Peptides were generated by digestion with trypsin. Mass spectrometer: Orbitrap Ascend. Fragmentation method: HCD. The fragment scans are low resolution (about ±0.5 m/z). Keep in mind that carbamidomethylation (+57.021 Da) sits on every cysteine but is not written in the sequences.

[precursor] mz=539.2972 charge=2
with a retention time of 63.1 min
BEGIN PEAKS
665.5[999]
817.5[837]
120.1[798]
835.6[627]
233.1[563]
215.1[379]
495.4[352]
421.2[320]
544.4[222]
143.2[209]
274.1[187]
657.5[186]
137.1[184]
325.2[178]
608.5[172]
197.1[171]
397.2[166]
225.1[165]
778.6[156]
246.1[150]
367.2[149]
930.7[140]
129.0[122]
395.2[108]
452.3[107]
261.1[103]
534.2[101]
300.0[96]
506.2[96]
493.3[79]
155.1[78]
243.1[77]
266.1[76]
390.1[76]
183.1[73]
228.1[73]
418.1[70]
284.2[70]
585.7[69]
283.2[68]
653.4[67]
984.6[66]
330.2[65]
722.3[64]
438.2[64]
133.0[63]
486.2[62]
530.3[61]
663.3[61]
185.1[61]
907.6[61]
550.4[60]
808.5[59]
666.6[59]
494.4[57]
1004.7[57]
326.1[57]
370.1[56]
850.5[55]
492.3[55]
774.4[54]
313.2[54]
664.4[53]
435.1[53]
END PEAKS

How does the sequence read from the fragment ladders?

Precursor at m/z 539.2972 and 2+, hence neutral mass 1076.580 Da.

Reading from the C-terminal end, the y series starts at water plus a proton (19.018):
y? 155.1: +136.1 = a stretch that the mass alone does not identify
y? 284.2: +129.1 = E
y? 397.2: +113.0 = L/I
y? 544.4: +147.2 = F
y? 657.5: +113.1 = L/I
y? 817.5: +160.0 = C(+57.02)
y? 930.7: +113.2 = L/I
Whole peptide (MH+) minus the last y ion: 146.9 = F

Beginning at a proton (1.007), read the b ions from the N-terminus:
b2 261.1: +260.1 = perhaps E + M, or F + L/I, or L/I + M(+15.99), or P + Y (order unknown)
b3 421.2: +160.1 = C(+57.02)
b4 534.2: +113.0 = L/I

That gives FLCLFLE<gap 136.1>; these steps do not settle the rest. Read L as L or I.

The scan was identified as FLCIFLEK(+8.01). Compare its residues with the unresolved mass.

K(+8.01) accounts for the 136.1 gap (calc. 136.109).
Calculated mass 1076.582 Da; observed 1076.580 Da.

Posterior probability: 99%
Peak labels:
| m/z | ion |
|---|---|
| 137.1 | y1-H2O |
| 155.1 | y1 |
| 233.1 | a2 |
| 243.1 | b2-H2O |
| 261.1 | b2 |
| 266.1 | y2-H2O |
| 284.2 | y2 |
| 397.2 | y3 |
| 421.2 | b3 |
| 530.3 | prec-H2O++ |
| 534.2 | b4 |
| 544.4 | y4 |
| 653.4 | a5 |
| 657.5 | y5 |
| 663.3 | b5-H2O |
| 817.5 | y6 |
| 930.7 | y7 |